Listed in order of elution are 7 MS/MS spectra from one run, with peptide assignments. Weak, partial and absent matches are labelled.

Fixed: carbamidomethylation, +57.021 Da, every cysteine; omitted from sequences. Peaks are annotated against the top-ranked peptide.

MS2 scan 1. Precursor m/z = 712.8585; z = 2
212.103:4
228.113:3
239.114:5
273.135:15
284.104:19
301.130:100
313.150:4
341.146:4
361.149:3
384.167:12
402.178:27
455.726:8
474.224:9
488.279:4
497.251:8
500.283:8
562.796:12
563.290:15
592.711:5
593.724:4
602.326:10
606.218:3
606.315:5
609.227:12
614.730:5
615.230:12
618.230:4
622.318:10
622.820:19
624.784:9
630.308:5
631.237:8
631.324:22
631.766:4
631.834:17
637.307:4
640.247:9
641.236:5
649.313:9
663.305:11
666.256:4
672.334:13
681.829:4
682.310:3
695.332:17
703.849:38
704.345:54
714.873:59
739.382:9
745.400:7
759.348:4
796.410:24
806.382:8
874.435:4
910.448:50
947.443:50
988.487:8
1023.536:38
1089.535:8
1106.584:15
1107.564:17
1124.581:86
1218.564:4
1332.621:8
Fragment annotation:
488.279,y4
602.326,y5
739.382,y6
796.410,y7
910.448,y8
455.726,y8++
1023.536,y9
1124.581,y10
562.796,y10++
631.324,y11++
301.130,b2
402.178,b3
1106.584,y10-H2O
1107.564,y10-NH3
622.318,y11-H2O++
384.167,b3-H2O
497.251,b4-H2O
273.135,a2
703.849,precursor-H2O++
704.345,precursor-NH3++
239.114,HT internal
Candidate peptides:
1. YHTINGHNAE[+14.0157]VR, probability 0.85
Protein's organism: Homo sapiens

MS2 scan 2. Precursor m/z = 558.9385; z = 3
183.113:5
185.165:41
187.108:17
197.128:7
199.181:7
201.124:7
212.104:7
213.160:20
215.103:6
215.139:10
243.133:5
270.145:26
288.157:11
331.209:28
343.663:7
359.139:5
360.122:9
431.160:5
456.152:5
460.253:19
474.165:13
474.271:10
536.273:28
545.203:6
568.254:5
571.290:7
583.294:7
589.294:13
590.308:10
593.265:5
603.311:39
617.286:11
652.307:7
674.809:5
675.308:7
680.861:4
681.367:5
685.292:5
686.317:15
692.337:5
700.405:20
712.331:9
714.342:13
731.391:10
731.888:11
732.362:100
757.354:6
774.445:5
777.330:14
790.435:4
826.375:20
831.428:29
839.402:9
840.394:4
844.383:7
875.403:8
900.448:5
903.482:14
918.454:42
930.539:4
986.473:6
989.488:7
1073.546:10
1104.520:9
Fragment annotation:
331.209,y3
460.253,y4
603.311,y5
732.362,y6
831.428,y7
918.454,y8
989.488,y9
1104.520,y10
674.809,y12++
213.160,b2
571.290,b6
686.317,b7
757.354,b8
844.383,b9
714.342,y6-H2O
900.448,y8-H2O
826.375,b9-H2O
185.165,a2
187.108,SV internal
212.104,GGP internal
359.139,GGPM[+15.9949] internal
360.122,PM[+15.9949]D internal
431.160,PM[+15.9949]DA internal
675.308,y12++ isotope
Candidate peptides:
1. LVGGPM[+15.9949]DASVEE[+14.0157]EGVR, probability 0.50
2. LVGGPM[+15.9949]DASVE[+14.0157]EEGVR, probability 0.30
3. LVGGPM[+15.9949]DASVEEE[+14.0157]GVR, probability 0.05
These differ only in where the modification sits.
Protein's organism: Homo sapiens

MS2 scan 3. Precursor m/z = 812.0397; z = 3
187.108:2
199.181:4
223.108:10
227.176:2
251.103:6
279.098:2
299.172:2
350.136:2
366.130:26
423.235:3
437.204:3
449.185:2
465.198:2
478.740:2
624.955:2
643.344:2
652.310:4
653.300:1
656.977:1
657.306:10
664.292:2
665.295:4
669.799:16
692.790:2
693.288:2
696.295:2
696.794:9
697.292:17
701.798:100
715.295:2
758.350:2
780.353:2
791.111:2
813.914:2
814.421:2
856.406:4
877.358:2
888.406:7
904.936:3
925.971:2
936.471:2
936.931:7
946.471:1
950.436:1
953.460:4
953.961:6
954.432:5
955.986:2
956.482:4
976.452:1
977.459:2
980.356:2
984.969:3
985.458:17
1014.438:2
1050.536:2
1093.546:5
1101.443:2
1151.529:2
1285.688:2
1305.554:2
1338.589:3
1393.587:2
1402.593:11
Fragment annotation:
956.482,y8
478.740,y8++
1093.546,y9
653.300,y11++
888.406,y15++
936.931,y16++
985.458,y17++
251.103,b2
366.130,b3
465.198,b4
856.406,y15-CH4SO++
904.936,y16-CH4SO++
953.460,y17-CH4SO++
976.452,y17-H2O++
223.108,a2
437.204,a4
665.295,PPPPM[+15.9949]E internal
953.961,y17-CH4SO++ isotope
Candidate peptides:
1. SYDVPPPPM[+15.9949]EPDHPFYSN[+0.9840]ISK, probability 0.55

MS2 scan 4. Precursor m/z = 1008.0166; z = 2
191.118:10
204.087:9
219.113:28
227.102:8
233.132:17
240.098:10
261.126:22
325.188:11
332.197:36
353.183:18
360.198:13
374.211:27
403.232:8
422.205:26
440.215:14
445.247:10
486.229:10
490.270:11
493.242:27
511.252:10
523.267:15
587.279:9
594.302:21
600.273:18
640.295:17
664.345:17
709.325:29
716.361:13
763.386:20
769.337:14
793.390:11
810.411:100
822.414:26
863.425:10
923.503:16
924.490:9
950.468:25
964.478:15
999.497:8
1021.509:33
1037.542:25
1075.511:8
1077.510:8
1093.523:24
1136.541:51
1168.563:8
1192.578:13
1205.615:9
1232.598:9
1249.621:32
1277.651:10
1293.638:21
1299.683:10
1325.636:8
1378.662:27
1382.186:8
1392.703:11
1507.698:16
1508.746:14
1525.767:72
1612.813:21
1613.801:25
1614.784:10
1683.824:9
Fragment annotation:
486.229,y5
600.273,y6
810.411,y8
923.503,y9
1037.542,y10
1299.683,y12
1525.767,y14
763.386,y14++
1612.813,y15
1683.824,y16
219.113,b2
332.197,b3
403.232,b4
490.270,b5
716.361,b7
1205.615,b11
793.390,y8-NH3
1508.746,y14-NH3
1075.511,b10-NH3
191.118,a2
999.497,precursor-NH3++
325.188,NLP internal
Candidate peptides:
1. AFLASPEYVNLPINGNGKQ[-17.0265], probability 0.70

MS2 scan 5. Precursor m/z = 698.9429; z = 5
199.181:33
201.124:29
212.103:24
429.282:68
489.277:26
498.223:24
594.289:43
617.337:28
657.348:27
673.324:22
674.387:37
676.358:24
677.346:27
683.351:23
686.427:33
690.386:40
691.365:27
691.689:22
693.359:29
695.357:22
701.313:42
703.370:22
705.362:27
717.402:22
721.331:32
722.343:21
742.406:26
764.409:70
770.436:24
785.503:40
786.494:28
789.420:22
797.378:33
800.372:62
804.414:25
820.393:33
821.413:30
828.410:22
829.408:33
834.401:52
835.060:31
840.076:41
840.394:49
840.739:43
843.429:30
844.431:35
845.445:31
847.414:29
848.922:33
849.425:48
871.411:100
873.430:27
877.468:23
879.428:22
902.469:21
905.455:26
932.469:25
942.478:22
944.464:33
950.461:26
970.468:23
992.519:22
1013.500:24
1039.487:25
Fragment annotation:
429.282,y4
902.469,y8
1039.487,y18++
840.076,y22+++
701.313,b6
800.372,b7
871.411,b8
970.468,b9
594.289,b17+++
942.478,a9
Candidate peptides:
1. DHPFGFVAVPTKNPDGTMNLM[+15.9949]NWECAIPGKK with an M+3 precursor, probability 0.50
2. DHPFGFVAVPTKNPDGTM[+15.9949]NLMNWECAIPGKK with an M+3 precursor, probability 0.30
3. DHPFGFVAVPTKNPDGTMNLMNW[+15.9949]ECAIPGKK with an M+3 precursor, probability 0.05
These differ only in where the modification sits.
Protein's organism: Homo sapiens

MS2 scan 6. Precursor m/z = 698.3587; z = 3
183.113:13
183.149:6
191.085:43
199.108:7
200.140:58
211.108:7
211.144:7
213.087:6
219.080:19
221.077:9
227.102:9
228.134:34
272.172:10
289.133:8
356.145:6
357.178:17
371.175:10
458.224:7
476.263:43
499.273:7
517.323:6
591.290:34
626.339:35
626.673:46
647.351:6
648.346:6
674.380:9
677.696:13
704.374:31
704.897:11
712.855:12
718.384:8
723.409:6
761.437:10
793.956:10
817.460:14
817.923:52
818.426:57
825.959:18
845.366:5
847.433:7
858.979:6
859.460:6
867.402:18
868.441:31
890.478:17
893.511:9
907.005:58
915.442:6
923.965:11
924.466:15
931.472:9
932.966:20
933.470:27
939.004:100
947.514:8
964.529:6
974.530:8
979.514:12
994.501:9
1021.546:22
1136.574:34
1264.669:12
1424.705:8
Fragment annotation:
272.172,y2
476.263,y4
591.290,y5
704.374,y6
817.460,y7
964.529,y8
1021.546,y9
1136.574,y10
1264.669,y11
1424.705,y12
712.855,y12++
817.923,y14++
868.441,y15++
932.966,y16++
228.134,b2
357.178,b3
458.224,b4
923.965,y16-H2O++
211.108,b2-NH3
200.140,a2
183.149,PL-CO internal
199.108,TP internal
211.144,PL internal
289.133,CK internal
371.175,PLC internal
499.273,PLCK internal
818.426,y14++ isotope
924.466,y16-H2O++ isotope
933.470,y16++ isotope
Candidate peptides:
1. NLETPLCKN[+0.9840]GFLLDGFPR with an M+1 precursor, probability 0.90
Protein's organism: Homo sapiens

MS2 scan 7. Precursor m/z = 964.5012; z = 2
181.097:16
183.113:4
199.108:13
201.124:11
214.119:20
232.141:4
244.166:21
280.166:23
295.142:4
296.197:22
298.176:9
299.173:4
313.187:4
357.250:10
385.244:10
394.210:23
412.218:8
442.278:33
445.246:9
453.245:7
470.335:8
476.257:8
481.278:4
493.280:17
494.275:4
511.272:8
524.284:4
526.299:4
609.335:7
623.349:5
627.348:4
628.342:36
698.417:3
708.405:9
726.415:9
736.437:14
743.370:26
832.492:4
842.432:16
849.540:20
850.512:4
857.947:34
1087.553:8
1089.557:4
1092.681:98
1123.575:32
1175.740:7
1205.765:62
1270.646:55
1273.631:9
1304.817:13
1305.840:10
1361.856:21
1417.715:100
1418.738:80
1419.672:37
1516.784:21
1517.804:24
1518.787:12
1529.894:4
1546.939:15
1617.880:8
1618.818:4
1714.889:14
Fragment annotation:
232.141,y2
442.278,y4
628.342,y6
743.370,y7
842.432,y8
1123.575,y11
1270.646,y12
1417.715,y13
1516.784,y14
1714.889,y16
857.947,y16++
214.119,b2
412.218,b4
394.210,b4-H2O
493.280,b5-H2O
280.166,PTV-H2O internal
298.176,PTV internal
445.246,PTVF internal
Candidate peptides:
1. VNPTVFFD[-18.0106]IAVDGEPLGR, probability 0.85
Protein's organism: Homo sapiens

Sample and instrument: Material from Homo sapiens was analysed. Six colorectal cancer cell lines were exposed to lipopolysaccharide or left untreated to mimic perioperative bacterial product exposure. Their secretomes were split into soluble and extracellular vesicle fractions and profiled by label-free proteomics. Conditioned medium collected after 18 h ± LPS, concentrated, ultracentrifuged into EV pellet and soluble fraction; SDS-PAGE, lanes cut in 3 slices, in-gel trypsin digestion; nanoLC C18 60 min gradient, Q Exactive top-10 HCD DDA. Sample details: health: colorectal cancer. Peptides were generated by digestion with trypsin. The peptide ions were fragmented by HCD; the mass spectrometer was Q Exactive.